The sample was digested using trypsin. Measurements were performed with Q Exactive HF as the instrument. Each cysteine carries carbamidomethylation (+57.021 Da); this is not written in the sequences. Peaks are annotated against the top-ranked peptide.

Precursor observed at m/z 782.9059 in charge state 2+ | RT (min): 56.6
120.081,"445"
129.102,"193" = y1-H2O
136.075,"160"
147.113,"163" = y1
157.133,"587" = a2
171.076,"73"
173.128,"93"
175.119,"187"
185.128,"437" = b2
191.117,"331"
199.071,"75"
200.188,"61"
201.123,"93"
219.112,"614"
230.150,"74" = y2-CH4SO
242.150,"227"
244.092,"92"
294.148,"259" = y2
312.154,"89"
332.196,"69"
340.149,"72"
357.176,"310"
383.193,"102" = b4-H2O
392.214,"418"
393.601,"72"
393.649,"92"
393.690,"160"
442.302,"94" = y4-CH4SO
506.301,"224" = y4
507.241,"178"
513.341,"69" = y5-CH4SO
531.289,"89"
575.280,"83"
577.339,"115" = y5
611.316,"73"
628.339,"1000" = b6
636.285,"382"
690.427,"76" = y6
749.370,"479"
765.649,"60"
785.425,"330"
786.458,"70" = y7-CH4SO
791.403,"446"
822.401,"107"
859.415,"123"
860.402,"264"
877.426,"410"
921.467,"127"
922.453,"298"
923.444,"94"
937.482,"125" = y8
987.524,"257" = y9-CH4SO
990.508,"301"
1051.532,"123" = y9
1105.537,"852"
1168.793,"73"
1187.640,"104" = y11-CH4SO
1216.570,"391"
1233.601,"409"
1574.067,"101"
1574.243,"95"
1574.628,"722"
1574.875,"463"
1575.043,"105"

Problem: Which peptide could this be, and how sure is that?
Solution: ALESINSCLALVM[+15.9949]K
Confidence in the match: 99%
Further peaks fit a co-eluting peptide: FAIQDIQIEDSSAK (2+, m/z 782.90): b2 219.11, b3 332.20, y4 392.21, y5 507.24, b5 575.28, y6 636.29, y7 749.37, y8 877.43, y9 990.51, y10 1105.54, y11 1233.60